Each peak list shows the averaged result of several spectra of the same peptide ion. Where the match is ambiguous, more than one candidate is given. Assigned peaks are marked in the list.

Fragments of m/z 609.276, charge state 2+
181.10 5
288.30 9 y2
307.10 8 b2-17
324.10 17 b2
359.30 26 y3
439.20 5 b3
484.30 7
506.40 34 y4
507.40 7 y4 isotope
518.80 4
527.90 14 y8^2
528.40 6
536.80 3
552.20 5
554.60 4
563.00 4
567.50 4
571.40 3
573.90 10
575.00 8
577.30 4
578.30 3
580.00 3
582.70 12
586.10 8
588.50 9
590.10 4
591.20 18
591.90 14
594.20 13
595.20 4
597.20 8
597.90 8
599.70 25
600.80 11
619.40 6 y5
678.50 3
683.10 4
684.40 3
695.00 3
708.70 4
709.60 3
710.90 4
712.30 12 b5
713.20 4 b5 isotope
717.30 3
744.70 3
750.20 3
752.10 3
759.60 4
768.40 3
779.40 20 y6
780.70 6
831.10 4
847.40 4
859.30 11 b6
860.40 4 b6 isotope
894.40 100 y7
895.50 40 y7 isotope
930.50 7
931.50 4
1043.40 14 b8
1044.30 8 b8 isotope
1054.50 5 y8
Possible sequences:
1. YC(cam)DC(cam)LFAIR 99%
Monoisotopic mass: 1216.5369 Da | Intensity explained: 56% | Cleavages seen: 8 of 8 | Residues whose order the peaks leave open: none

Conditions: This sample is of Schizosaccharomyces pombe origin. Fragment ions were generated by CID. Expect fragment mass errors of up to 0.5 m/z.